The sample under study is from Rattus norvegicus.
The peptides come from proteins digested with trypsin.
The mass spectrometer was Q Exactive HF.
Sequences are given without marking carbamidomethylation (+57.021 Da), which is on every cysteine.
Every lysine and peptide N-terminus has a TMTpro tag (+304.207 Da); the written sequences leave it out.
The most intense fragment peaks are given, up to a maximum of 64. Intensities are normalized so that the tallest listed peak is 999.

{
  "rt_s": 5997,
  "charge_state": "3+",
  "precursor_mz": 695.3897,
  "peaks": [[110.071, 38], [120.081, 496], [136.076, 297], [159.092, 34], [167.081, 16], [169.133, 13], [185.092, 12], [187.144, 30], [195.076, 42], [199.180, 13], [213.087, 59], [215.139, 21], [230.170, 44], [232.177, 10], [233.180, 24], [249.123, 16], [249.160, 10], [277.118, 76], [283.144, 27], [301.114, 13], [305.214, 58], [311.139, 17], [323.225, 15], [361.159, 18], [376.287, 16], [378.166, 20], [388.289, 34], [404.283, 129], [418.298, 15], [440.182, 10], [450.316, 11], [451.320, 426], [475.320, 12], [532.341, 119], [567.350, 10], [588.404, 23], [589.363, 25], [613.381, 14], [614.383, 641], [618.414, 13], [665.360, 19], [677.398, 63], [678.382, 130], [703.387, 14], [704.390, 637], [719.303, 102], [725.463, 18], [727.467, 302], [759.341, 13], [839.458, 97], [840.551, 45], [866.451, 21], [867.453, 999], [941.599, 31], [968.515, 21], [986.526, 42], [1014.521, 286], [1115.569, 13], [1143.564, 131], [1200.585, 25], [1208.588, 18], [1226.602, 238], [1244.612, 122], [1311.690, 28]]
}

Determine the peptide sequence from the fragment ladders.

The precursor, m/z 695.3897 with charge state 3+, has neutral mass 2083.147 Da.

y series from the C-terminal end, starting value H2O + H+ (19.018):
y1 451.320: +432.302 = K(+304.21)
y2 614.383: +163.063 = Y
y3 727.467: +113.084 = L/I
y4 840.551: +113.084 = L/I
y5 941.599: +101.048 = T
MH+ - last y ion: 1142.56 = a gap, not read here

b series (read from the N-terminus; start 1.007, a proton):
b1 404.283: +403.276 = V with the terminal +304.21
b2 532.341: +128.058 = Q
b3 589.363: +57.022 = G
b4 704.390: +115.027 = D
b5 867.453: +163.063 = Y
b6 1014.521: +147.068 = F
b7 1143.564: +129.043 = E
b8 1244.612: +101.048 = T

Match = VQGDYFETLLYK, mass (calc.) = 2083.149 Da. The steps do not tell L from I, so the letters chosen there are not shown by the ladders.

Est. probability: 0.99
Assignments: imm. F 120.081, imm. Y 136.076, int(TL-CO) 187.144, int(TL) 215.139, int(FE-CO) 249.123, int(FE) 277.118, int(YF-CO) 283.144, int(QGD) 301.114, cleaved tag 305.214, int(YF) 311.139, a1 376.287, int(FET) 378.166, b1 404.283, int(YFE) 440.182, y1 451.320, b2 532.341, b3 589.363, y2 614.383, b4 704.390, y3 727.467, a5 839.458, y4 840.551, b5 867.453, y5 941.599, a6 986.526, b6 1014.521, a7 1115.569, b7 1143.564, b8-H2O 1226.602, b8 1244.612